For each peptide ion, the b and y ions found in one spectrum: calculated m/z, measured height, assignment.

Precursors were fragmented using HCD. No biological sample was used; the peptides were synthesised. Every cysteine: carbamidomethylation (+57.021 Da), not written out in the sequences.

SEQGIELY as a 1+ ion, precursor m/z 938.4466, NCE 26
<peaks>
<182.081, 0.08> y1
<217.082, 0.11> b2
<295.165, 0.12> y2
<345.140, 0.24> b3
<402.162, 0.88> b4
<424.208, 0.09> y3
<515.246, 0.78> b5
<537.292, 0.07> y4
<594.313, 0.05> y5
<644.289, 1.00> b6
<722.372, 0.28> y6
<757.373, 0.69> b7
</peaks>

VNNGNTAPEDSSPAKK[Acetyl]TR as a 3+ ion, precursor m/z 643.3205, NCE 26
<peaks>
<214.119, 0.27> b2
<328.162, 0.05> b3
<371.732, 0.04> y6^2
<385.183, 0.03> b4
<446.272, 0.01> y3
<458.764, 0.09> y8^2
<499.226, 0.04> b5
<516.278, 0.03> y9^2
<580.799, 0.01> y10^2
<629.325, 1.00> y11^2
<664.844, 0.53> y12^2
<715.368, 0.37> y13^2
<742.457, 0.07> y6
<772.389, 0.23> y14^2
<800.900, 0.48> y15^2
<857.921, 0.81> y16^2
<897.406, 0.01> b9
<914.943, 0.19> y17^2
<916.521, 0.04> y8
<1031.548, 0.01> y9
<1257.643, 0.12> y11
</peaks>

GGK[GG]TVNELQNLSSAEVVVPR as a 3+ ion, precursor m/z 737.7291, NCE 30
<peaks>
<175.119, 0.04> y1
<272.172, 0.26> y2
<357.188, 0.19> b3
<371.240, 0.26> y3
<400.698, 0.02> b7^2
<458.236, 0.07> b4
<470.309, 0.34> y4
<521.270, 0.05> b9^2
<557.304, 0.13> b5
<569.377, 0.36> y5
<578.291, 0.09> b10^2
<634.833, 0.10> b11^2
<671.347, 0.06> b6
<698.420, 0.39> y6
<769.457, 0.29> y7
<800.390, 0.17> b7
<856.489, 0.53> y8
<913.474, 0.16> b8
<943.521, 1.00> y9
<1041.532, 0.11> b9
<1056.605, 0.12> y10
<1155.575, 0.07> b10
<1170.648, 0.17> y11
<1268.659, 0.02> b11
</peaks>

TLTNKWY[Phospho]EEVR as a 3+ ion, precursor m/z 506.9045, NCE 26
<peaks>
<175.119, 0.03> y1
<215.139, 0.12> b2
<274.187, 0.05> y2
<403.230, 0.02> y3
<481.194, 0.02> y6^2
<532.273, 0.03> y4
<545.242, 0.09> y7^2
<602.263, 0.09> y8^2
<652.787, 1.00> y9^2
<709.329, 0.09> y10^2
<775.302, 0.06> y5
<961.382, 0.10> y6
<1089.476, 0.01> y7
</peaks>

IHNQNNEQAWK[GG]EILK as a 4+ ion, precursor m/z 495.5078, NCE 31
<peaks>
<147.113, 1.00> y1
<247.130, 0.08> b4^2
<251.150, 0.66> b2
<260.197, 0.75> y2
<304.151, 0.11> b5^2
<361.172, 0.20> b6^2
<365.193, 0.40> b3
<372.734, 0.15> y5^2
<373.281, 0.28> y3
<425.694, 0.23> b7^2
<465.774, 0.54> y6^2
<493.252, 0.49> b4
<496.260, 0.11> y11^3
<501.293, 0.38> y7^2
<502.324, 0.86> y4
<607.295, 0.35> b5
<611.639, 0.05> b14^3
<629.843, 0.08> y9^2
<686.865, 0.21> y10^2
<721.338, 0.22> b6
<739.350, 0.05> b11^2
<744.461, 0.78> y5
<850.380, 0.07> b7
<930.541, 0.40> y6
<1001.578, 0.27> y7
<1129.636, 0.04> y8
</peaks>

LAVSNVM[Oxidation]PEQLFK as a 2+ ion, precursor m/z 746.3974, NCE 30
<peaks>
<147.113, 0.12> y1
<185.128, 0.60> b2
<284.197, 0.17> b3
<294.181, 0.17> y2
<371.229, 0.04> b4
<407.265, 0.10> y3
<454.731, 0.02> y7^2
<485.272, 0.08> b5
<504.265, 0.04> y8^2
<535.324, 0.07> y4
<561.287, 0.04> y9^2
<584.340, 0.08> b6
<604.803, 0.08> y10^2
<654.337, 0.04> y11^2
<664.366, 0.03> y5
<731.376, 0.08> b7
<761.419, 1.00> y6
<908.455, 0.63> y7
<957.471, 0.02> b9
<1007.523, 0.25> y8
<1121.566, 0.18> y9
<1208.598, 0.38> y10
<1307.666, 0.07> y11
<1378.703, 0.03> y12
</peaks>

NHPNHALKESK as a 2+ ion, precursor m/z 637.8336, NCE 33
<peaks>
<147.113, 0.11> y1
<234.145, 0.21> y2
<252.109, 1.00> b2
<349.162, 0.07> b3
<363.187, 0.07> y3
<406.735, 0.01> y7^2
<456.744, 0.02> b8^2
<463.205, 0.02> b4
<491.282, 0.09> y4
<512.283, 0.15> y9^2
<521.265, 0.06> b9^2
<564.781, 0.04> b10^2
<580.812, 0.11> y10^2
<600.264, 0.04> b5
<604.366, 0.07> y5
<671.301, 0.05> b6
<675.404, 0.06> y6
<784.385, 0.06> b7
<812.462, 0.07> y7
<912.480, 0.03> b8
<926.505, 0.05> y8
<1023.558, 0.70> y9
<1041.522, 0.02> b9
</peaks>

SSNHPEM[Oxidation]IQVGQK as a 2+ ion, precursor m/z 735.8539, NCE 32
<peaks>
<147.113, 0.24> y1
<275.171, 0.10> y2
<332.193, 0.55> y3
<400.156, 0.07> b7^2
<426.173, 0.73> b4
<431.261, 0.30> y4
<456.698, 0.06> b8^2
<520.727, 0.14> b9^2
<523.271, 0.10> y9^2
<559.320, 0.13> y5
<570.261, 0.04> b10^2
<591.800, 0.24> y10^2
<598.772, 0.05> b11^2
<648.822, 0.10> y11^2
<652.269, 0.11> b6
<672.404, 0.05> y6
<692.338, 0.03> y12^2
<799.304, 0.15> b7
<819.439, 0.07> y7
<912.388, 0.18> b8
<1040.447, 0.31> b9
<1045.535, 1.00> y9
<1139.515, 0.17> b10
<1196.536, 0.13> b11
<1324.595, 0.06> b12
</peaks>

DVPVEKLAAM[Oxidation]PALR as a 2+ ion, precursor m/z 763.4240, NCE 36
<peaks>
<175.119, 0.29> y1
<215.103, 0.19> b2
<288.203, 0.02> y2
<312.155, 0.36> b3
<411.224, 0.03> b4
<456.293, 0.57> y4
<493.794, 0.19> y9^2
<540.266, 0.03> b5
<558.316, 0.11> y10^2
<603.328, 0.16> y5
<607.850, 0.03> y11^2
<656.376, 0.65> y12^2
<674.365, 0.44> y6
<745.403, 1.00> y7
<781.445, 0.10> b7
<852.483, 0.03> b8
<858.487, 0.89> y8
<986.582, 0.44> y9
<1115.624, 0.44> y10
<1214.693, 0.11> y11
<1311.745, 0.11> y12
</peaks>

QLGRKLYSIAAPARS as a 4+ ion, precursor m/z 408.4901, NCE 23
<peaks>
<106.050, 0.01> y1
<215.624, 0.58> y4^2
<242.150, 0.02> b2
<251.143, 0.05> y5^2
<333.188, 0.12> y3
<377.561, 0.01> b10^3
<430.241, 1.00> y4
<457.270, 0.02> b13^3
<473.777, 0.02> b8^2
<501.278, 0.17> y5
<509.304, 0.06> b14^3
<530.319, 0.05> b9^2
<565.838, 0.17> b10^2
<572.315, 0.07> y6
<601.356, 0.04> b11^2
</peaks>

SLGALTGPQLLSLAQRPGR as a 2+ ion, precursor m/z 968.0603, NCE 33
<peaks>
<175.119, 0.31> y1
<201.123, 0.17> b2
<258.145, 0.45> b3
<329.193, 1.00> y3
<442.266, 0.14> b5
<485.294, 0.06> y4
<543.314, 0.08> b6
<600.335, 0.06> b7
<668.396, 0.32> y12^2
<684.390, 0.05> y6
<696.907, 0.34> y13^2
<747.431, 0.29> y14^2
<797.474, 0.04> y7
<803.973, 0.19> y15^2
<825.446, 0.07> b9
<839.492, 0.06> y16^2
<868.002, 0.23> y17^2
<884.506, 0.17> y8
<938.531, 0.14> b10
<997.590, 0.06> y9
<1335.786, 0.13> y12
<1392.807, 0.18> y13
<1493.855, 0.14> y14
</peaks>

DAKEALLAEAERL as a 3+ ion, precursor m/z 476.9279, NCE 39
<peaks>
<132.102, 0.06> y1
<187.071, 0.05> b2
<288.203, 0.30> y2
<315.166, 0.13> b3
<401.227, 0.02> y7^2
<417.246, 0.25> y3
<444.209, 0.20> b4
<471.251, 0.04> b9^2
<488.283, 1.00> y4
<515.246, 0.47> b5
<617.325, 0.70> y5
<628.330, 0.46> b6
<688.362, 0.78> y6
<741.414, 0.07> b7
<801.446, 0.08> y7
<812.451, 0.01> b8
</peaks>

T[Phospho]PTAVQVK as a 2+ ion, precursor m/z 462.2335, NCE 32
<peaks>
<147.113, 0.71> y1
<246.181, 0.40> y2
<279.074, 0.06> b2
<371.727, 0.30> y7^2
<374.240, 0.36> y3
<473.308, 1.00> y4
<544.345, 0.80> y5
<645.393, 0.47> y6
<742.446, 0.36> y7
</peaks>

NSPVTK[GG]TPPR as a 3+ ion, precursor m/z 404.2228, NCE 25
<peaks>
<175.119, 0.10> y1
<185.116, 0.13> y3^2
<202.082, 0.31> b2
<235.640, 0.03> y4^2
<272.172, 0.12> y2
<299.135, 0.02> b3
<356.709, 0.08> y5^2
<369.224, 1.00> y3
<407.233, 0.13> y6^2
<456.767, 0.02> y7^2
<470.272, 0.40> y4
<499.251, 0.06> b5
<505.293, 0.74> y8^2
<548.809, 0.11> y9^2
<712.410, 0.05> y5
<813.458, 0.25> y6
<912.526, 0.05> y7
</peaks>